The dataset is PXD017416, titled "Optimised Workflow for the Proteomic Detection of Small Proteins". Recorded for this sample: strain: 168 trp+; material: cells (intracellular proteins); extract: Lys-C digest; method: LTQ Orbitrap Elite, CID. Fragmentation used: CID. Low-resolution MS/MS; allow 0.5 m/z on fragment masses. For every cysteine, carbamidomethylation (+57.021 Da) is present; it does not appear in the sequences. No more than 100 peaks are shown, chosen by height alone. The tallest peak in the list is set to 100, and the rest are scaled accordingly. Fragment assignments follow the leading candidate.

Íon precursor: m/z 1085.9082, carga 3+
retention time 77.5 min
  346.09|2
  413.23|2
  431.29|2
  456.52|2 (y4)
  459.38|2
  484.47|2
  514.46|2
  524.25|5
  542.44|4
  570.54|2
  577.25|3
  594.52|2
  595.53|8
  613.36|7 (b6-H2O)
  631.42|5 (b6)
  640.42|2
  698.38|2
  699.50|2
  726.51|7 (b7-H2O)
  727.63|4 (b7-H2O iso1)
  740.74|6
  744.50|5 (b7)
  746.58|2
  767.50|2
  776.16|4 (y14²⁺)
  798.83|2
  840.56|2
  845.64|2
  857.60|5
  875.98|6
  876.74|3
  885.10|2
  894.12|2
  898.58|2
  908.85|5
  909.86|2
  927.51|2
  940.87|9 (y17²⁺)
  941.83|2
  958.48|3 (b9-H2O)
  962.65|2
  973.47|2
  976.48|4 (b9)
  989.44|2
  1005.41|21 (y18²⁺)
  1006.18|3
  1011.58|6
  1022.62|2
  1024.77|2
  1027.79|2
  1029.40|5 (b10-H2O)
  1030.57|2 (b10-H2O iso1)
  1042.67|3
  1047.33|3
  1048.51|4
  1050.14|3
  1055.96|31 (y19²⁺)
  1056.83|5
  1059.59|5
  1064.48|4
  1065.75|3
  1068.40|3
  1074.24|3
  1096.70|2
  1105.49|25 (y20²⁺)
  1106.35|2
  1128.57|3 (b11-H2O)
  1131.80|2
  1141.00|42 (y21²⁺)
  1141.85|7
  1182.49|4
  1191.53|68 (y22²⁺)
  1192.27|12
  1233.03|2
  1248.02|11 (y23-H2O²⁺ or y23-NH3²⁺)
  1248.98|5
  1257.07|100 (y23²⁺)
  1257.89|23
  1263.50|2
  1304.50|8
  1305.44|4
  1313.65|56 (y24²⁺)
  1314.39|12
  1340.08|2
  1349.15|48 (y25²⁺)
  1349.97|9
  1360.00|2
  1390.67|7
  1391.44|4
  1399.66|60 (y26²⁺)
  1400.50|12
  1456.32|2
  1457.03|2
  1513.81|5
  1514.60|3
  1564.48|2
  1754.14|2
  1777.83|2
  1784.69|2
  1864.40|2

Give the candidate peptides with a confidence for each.
ETDITALMTAVTEEAEASLNRTPELLPVLK
Match confidence: very high
Other possibilities: none close